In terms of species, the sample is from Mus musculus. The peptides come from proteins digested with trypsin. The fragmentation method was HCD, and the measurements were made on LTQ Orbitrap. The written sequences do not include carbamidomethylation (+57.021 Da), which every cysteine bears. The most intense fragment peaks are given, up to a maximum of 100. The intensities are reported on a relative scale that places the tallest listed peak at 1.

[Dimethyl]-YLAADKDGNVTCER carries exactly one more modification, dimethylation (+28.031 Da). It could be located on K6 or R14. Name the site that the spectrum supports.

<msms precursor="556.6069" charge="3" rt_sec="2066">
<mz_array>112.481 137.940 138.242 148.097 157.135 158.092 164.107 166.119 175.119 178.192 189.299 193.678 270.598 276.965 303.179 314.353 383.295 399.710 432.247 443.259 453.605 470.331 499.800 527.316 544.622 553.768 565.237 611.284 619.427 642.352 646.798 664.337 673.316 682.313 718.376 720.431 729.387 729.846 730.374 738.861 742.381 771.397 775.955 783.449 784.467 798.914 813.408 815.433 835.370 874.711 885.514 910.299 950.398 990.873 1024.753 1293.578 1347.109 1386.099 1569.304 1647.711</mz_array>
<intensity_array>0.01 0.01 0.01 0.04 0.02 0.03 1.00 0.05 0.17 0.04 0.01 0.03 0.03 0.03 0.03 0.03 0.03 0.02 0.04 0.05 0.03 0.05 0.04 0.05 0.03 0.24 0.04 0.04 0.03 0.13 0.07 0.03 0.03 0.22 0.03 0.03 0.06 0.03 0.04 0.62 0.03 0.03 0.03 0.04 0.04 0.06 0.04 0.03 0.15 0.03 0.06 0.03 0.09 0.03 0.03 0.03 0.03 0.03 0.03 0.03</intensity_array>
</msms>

The modification sits at K6, so the peptide is [Dimethyl]-YLAADK[Dimethyl]DGNVTCER. Judged by y1 at 175.119, y7 at 835.370 and y8 at 950.398, the fit is to K6 and not to R14.

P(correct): 0.90
Interpreted peaks: y1-NH3 = 158.092, a1 = 164.107, y1 = 175.119, y9++ = 553.768, y4 = 565.237, y10++ = 611.284, y11++ = 646.798, y12-H2O++ = 673.316, y12++ = 682.313, y13-H2O++ = 729.846, y13++ = 738.861, b7-H2O = 815.433, y7 = 835.370, y8 = 950.398